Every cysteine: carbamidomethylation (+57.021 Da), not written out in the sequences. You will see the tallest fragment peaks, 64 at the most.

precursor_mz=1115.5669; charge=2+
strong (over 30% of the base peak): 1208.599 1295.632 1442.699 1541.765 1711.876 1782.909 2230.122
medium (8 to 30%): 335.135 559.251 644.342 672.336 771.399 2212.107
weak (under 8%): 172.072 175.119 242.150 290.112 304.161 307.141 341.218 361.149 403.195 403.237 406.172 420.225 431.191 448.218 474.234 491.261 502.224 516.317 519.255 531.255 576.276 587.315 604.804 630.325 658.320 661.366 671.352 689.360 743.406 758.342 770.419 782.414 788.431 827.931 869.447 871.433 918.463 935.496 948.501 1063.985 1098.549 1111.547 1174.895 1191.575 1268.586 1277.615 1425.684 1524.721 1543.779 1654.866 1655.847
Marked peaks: y1 +R (175.12) | y2 +E (304.16) | y4 +LV (516.32) | y6 +HE (782.41) | y7 +S (869.45) | y9 +NQ (1111.55) | y10 +P (1208.60) | y10++ (604.80) | y11 +S (1295.63) | y12 +F (1442.70) | y13 +V (1541.77) | y14 +L (1654.87) | y14++ (827.93) | y15 +G (1711.88) | y16 +A (1782.91) | y17++ +L (948.50) | b2 +GN (172.07) | b3 +Y (335.14) | b4 +L (448.22) | b5 +A (519.26) | b6 +G (576.28) | b7 +L (689.36) | b8 +V (788.43) | b9 +F (935.50) | y10-NH3 (1191.58) | y11-H2O (1277.62) | y12-NH3 (1425.68) | b4-NH3 (431.19) | b5-NH3 (502.22) | b6-NH3 (559.25) | b7-H2O (671.35) | b7-NH3 (672.34) | b8-H2O (770.42) | b9-NH3 (918.46) | a3 (307.14) | a4 (420.23) | a5 (491.26) | a7 (661.37) | precursor (2230.12) | int(LAG) (242.15) | int(AGLV) (341.22)
Top hit: GNYLAGLVFSPNQSHELVER (confidence 99%)
PTMs: none; Formula: C99H152N28O31; Calculated mass: 2229.1178 Da; Precursor error: +0.6 ppm; Intensity explained: 86%; Backbone bonds with an ion: 15 of 19; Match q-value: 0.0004; From protein: FERM domain-containing protein (NEMVEDRAFT_v1g21807, A7SJJ3); Neutral mass: 2229.119 Da; Stretches of unproven order: G1-N2, N12-Q13, H15-E16, L17-V18

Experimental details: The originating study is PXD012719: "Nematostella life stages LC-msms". The sample analysed here came from Nematostella vectensis. Enzymatic digestion was performed using trypsin. Instrument of acquisition: Q Exactive. These are deconvoluted peaks, so an ion of higher charge, the precursor included, can appear at its 1+ m/z.